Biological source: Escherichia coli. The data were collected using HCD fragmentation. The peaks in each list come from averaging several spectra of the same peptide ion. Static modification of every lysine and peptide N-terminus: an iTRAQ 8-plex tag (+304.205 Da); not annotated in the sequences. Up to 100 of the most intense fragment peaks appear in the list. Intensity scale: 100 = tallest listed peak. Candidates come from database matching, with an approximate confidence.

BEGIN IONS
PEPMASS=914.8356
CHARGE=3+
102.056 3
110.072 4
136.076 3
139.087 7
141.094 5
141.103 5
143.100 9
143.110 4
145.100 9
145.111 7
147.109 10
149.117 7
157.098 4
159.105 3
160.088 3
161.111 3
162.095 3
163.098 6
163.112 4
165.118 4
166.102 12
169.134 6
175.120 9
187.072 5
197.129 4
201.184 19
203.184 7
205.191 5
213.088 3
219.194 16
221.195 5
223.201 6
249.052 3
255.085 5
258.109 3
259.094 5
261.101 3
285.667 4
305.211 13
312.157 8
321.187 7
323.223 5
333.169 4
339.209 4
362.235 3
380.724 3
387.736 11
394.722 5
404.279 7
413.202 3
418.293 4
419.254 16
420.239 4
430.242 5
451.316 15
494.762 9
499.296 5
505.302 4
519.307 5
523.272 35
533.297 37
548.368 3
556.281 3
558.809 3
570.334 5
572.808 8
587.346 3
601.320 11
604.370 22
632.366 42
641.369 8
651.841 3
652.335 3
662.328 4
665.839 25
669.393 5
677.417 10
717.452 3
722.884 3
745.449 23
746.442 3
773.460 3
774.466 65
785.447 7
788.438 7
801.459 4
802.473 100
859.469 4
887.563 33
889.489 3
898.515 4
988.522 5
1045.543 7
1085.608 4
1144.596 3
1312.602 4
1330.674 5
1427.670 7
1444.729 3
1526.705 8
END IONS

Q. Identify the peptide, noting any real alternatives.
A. GHAAFAEGVGEILTPVDPPEK, 0.99

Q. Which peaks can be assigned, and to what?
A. 451.316 y(1) | 677.417 y(3) | 339.209 y(3)^2+ | 774.466 y(4) | 387.736 y(4)^2+ | 889.489 y(5) | 1085.608 y(7) | 362.235 b(1) | 499.296 b(2) | 570.334 b(3) | 285.667 b(3)^2+ | 641.369 b(4) | 321.187 b(4)^2+ | 788.438 b(5) | 394.722 b(5)^2+ | 859.469 b(6) | 430.242 b(6)^2+ | 988.522 b(7) | 494.762 b(7)^2+ | 1045.543 b(8) | 523.272 b(8)^2+ | 1144.596 b(9) | 572.808 b(9)^2+ | 601.320 b(10)^2+ | 1330.674 b(11) | 665.839 b(11)^2+ | 258.109 AEG internal | 312.157 PVD internal | 413.202 TPVD internal | 102.056 Imm-E | 110.072 Imm-H | 305.211 intact tag

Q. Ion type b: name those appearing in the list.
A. b1, b2, b3, b4, b5, b6, b7, b8, b9, b10 and b11.

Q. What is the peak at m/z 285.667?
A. That peak, m/z 285.667, is b(3)^2+: the first 3 residues (GHA), charge 2+.

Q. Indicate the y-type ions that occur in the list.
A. y1, y3, y4, y5 and y7.